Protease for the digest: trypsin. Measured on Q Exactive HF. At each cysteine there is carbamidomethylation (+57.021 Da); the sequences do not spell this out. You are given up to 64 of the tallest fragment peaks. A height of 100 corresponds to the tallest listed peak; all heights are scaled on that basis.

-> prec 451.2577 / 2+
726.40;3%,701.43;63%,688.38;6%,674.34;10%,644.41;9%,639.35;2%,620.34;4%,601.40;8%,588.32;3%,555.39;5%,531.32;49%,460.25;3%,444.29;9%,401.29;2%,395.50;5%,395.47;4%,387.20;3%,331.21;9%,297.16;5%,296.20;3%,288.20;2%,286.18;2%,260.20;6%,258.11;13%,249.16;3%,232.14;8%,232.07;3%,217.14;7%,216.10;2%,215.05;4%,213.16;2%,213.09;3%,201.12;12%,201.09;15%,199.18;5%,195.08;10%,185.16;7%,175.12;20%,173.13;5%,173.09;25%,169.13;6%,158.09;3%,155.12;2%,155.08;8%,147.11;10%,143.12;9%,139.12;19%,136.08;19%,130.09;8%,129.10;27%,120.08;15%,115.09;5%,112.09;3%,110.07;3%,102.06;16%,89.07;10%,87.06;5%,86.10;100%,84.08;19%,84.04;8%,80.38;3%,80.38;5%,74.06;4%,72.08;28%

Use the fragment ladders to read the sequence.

The precursor at m/z 451.2577, charge 2+, has a neutral mass of 900.501 Da.

y ladder (C-terminus first), start = water + proton (19.018):
y1 175.12: +156.10 = R
y2 232.14: +57.02 = G
y3 331.21: +99.07 = V
y4 444.29: +113.08 = L/I
y5 531.32: +87.03 = S
y6 644.41: +113.09 = L/I
y7 701.43: +57.02 = G
From the final y ion to the whole peptide (MH+): 200.08 = a gap that could be A + E

b series from the N-terminal end, starting value H+ (1.007):
b2 201.09: +200.08 = a gap that could be A + E
b3 258.11: +57.02 = G

Together the steps give [200.08]GLSLVGR, with each open stretch written as its mass. Mass does not tell L from I, so L stands for either.

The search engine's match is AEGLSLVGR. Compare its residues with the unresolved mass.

200.08 Da is AE, whose residues add up to 200.080.
Total: 900.503 Da calculated, 900.501 Da from the precursor.

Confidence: confident
What each peak is: 86.10 is immonium L/I | 701.43 is y7 | 531.32 is y5 | 72.08 is immonium V | 173.09 is a2 | 175.12 is y1 | 102.06 is immonium E | 201.09 is b2 | 258.11 is b3 | 201.12 is LS internal | 444.29 is y4 | 644.41 is y6 | 331.21 is y3 | 232.14 is y2 | 84.04 is immonium E-18 | 185.16 is LV-28 internal | 173.13 is LS-28 internal | 158.09 is y1-17 | 112.09 is immonium R-17 | 213.16 is LV internal